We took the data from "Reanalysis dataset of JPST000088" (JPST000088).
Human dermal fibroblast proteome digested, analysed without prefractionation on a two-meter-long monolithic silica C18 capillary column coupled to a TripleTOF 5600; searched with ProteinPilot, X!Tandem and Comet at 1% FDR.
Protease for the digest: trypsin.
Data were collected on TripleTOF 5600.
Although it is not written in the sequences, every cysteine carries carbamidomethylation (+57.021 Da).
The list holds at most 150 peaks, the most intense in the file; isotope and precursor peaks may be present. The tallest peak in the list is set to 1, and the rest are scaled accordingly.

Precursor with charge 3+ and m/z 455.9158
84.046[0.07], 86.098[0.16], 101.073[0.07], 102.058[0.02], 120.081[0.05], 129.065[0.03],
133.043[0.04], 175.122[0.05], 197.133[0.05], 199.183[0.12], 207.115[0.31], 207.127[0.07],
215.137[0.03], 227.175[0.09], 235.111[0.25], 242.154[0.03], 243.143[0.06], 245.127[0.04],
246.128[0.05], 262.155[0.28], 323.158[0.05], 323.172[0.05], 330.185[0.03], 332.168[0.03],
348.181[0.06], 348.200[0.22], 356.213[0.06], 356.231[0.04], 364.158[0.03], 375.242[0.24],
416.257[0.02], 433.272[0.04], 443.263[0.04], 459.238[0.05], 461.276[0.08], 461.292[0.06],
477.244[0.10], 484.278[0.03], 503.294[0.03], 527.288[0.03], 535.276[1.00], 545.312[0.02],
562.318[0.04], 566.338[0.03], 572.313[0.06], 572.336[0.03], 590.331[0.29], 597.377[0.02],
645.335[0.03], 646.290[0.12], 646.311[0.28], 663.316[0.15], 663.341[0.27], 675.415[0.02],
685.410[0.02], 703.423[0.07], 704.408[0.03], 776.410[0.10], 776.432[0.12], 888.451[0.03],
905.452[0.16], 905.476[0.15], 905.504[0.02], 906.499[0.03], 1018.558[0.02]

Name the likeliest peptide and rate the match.
SFLIEIQCISR
ID confidence: very strong
Other contenders: none found

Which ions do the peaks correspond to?
| m/z | ion |
|---|---|
| 535.28 | y4 |
| 207.12 | a2 |
| 590.33 | b5 |
| 262.16 | y2 |
| 235.11 | b2 |
| 375.24 | y3 |
| 348.20 | b3 |
| 86.10 | L/I immonium |
| 905.45 | y7 |
| 663.32 | y5 |
| 646.29 | y5-NH3 |
| 199.18 | int(LI-CO) |
| 776.41 | y6 |
| 227.18 | int(LI) |
| 461.28 | b4 |
| 703.42 | b6 |
| 84.05 | E-H2O immonium |
| 101.07 | Q immonium |
| 572.31 | b5-H2O |
| 175.12 | y1 |
| 323.16 | y5-H2O²⁺ |
| 120.08 | F immonium |
| 245.13 | y2-NH3 |
| 133.04 | C(cam) immonium |
| 443.26 | b4-H2O |
| 888.45 | y7-NH3 |
| 484.28 | int(IEIQ) |
| 503.29 | int(FLIE) |
| 332.17 | y5²⁺ |
| 330.19 | b3-H2O |
| 242.15 | int(IQ) |
| 1018.56 | y8 |
| 675.42 | a6 |
| 685.41 | b6-H2O |

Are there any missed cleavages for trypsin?
None.

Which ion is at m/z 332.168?
It is y5²⁺ at m/z 332.168: the last 5 residues (QCISR), charge 2+.

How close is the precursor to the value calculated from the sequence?
A theoretical m/z of 455.9114 puts the error at +9.8 ppm.